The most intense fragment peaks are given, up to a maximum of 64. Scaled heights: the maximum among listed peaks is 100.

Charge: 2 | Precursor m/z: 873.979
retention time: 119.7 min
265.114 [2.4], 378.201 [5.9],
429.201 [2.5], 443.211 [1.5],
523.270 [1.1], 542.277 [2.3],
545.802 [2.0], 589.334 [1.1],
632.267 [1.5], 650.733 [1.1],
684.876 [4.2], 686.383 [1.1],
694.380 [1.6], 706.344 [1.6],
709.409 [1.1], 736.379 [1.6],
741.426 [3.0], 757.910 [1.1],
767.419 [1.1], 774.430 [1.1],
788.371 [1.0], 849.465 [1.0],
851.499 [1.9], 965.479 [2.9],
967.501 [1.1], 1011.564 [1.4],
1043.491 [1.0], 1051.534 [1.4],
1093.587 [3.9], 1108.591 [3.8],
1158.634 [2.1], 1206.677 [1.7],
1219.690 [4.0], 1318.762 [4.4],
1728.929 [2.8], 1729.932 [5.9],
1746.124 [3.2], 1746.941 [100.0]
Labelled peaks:
  736.379 y6
  849.465 y7
  1318.762 y11
  709.409 y12^2
  429.201 b4
  542.277 b5
  1011.564 b9
  1158.634 b10
  684.876 b12-H2O^2
  1746.941 precursor
Candidate peptides:
#1 EAEVLLKDLFLDVDK (probable)
PTMs: none; Formula: C80H131N17O26; Calculated monoisotopic mass: 1745.9451 Da; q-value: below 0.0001; Observed mass: 1745.943 Da; Order not shown by the fragments: E1-E3, L6-D8, L11-K15

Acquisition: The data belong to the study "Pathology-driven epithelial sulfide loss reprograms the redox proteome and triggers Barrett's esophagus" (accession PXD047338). The biological material was derived from Homo sapiens. Sample details: material: esophageal biopsy. The protein sample was treated with trypsin for digestion. Instrument: timsTOF Pro 2.